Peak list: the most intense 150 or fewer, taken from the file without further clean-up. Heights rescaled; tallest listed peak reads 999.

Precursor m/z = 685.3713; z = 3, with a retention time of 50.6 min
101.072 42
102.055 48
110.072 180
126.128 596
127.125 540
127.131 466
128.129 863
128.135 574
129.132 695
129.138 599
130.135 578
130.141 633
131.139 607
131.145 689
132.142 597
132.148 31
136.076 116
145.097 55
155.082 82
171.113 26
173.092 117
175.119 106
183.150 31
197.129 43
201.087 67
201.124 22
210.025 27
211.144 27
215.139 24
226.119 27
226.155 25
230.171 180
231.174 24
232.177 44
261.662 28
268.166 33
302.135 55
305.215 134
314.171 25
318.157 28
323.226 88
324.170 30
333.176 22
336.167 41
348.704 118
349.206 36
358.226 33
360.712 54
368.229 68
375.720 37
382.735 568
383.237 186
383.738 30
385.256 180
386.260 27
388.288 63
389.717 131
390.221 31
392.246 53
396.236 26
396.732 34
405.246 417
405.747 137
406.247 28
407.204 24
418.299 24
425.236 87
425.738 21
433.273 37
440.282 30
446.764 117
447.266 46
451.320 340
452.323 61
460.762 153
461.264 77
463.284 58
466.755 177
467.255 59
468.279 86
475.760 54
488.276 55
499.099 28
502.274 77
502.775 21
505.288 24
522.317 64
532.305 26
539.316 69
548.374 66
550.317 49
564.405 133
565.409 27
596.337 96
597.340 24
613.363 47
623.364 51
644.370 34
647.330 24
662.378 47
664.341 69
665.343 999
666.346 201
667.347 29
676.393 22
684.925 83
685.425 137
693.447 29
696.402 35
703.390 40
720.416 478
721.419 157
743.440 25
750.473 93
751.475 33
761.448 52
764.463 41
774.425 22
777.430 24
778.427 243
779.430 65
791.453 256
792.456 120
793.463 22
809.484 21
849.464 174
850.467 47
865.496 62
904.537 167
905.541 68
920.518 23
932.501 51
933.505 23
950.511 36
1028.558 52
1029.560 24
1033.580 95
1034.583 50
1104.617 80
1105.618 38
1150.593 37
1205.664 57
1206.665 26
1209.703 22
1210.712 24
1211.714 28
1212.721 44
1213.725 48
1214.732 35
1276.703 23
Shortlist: {"[TMTpro]-SASDIATAELAPTHPIR": "90%"}
Mods: a TMTpro tag on the N-terminus; Error: -10.1 ppm; Explained intensity: 69%; Order not fixed by the main ion series: P15-I16
Explained peaks: 175.119 is y1 | 385.256 is y3 | 522.317 is y4 | 261.662 is y4^2+ | 623.364 is y5 | 720.416 is y6 | 360.712 is y6^2+ | 791.453 is y7 | 904.537 is y8 | 1033.580 is y9 | 1104.617 is y10 | 1205.664 is y11 | 1276.703 is y12 | 502.274 is y14^3+ | 392.246 is b1 | 463.284 is b2 | 550.317 is b3 | 665.343 is b4 | 778.427 is b5 | 849.464 is b6 | 950.511 is b7 | 1150.593 is b9 | 368.229 is y3-NH3 | 505.288 is y4-NH3 | 703.390 is y6-NH3 | 774.425 is y7-NH3 | 532.305 is b3-H2O | 647.330 is b4-H2O | 932.501 is b7-H2O | 145.097 is int(AT-CO) | 155.082 is int(AT-H2O) | 173.092 is int(AT) | 183.150 is int(PI-CO) | 201.087 is int(AE) | 211.144 is int(PI) | 302.135 is int(TAE) | 314.171 is int(AEL) | 318.157 is int(PTH-H2O) | 336.167 is int(PTH) | 407.204 is int(APTH) | 102.055 is Imm-E | 110.072 is Imm-H | 305.215 is tag ion | 126.128 is reporter | 127.125 is reporter | 127.131 is reporter | 128.129 is reporter | 128.135 is reporter | 129.132 is reporter | 129.138 is reporter | 130.135 is reporter | 130.141 is reporter | 131.139 is reporter | 131.145 is reporter | 132.142 is reporter | 132.148 is reporter | 386.260 is y3 isotope | 666.346 is b4 isotope | 667.347 is b4 2nd isotope | 721.419 is y6 isotope | 779.430 is b5 isotope | 792.456 is y7 isotope | 793.463 is y7 2nd isotope | 850.467 is b6 isotope | 905.541 is y8 isotope | 933.505 is b7-H2O isotope | 1034.583 is y9 isotope | 1105.618 is y10 isotope | 1206.665 is y11 isotope

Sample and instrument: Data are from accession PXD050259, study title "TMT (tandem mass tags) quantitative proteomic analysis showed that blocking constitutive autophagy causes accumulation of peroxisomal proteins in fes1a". Taxonomy: Arabidopsis thaliana. The proteins underwent trypsin digestion. Acquisition details: instrument Q Exactive HF, fragmentation HCD.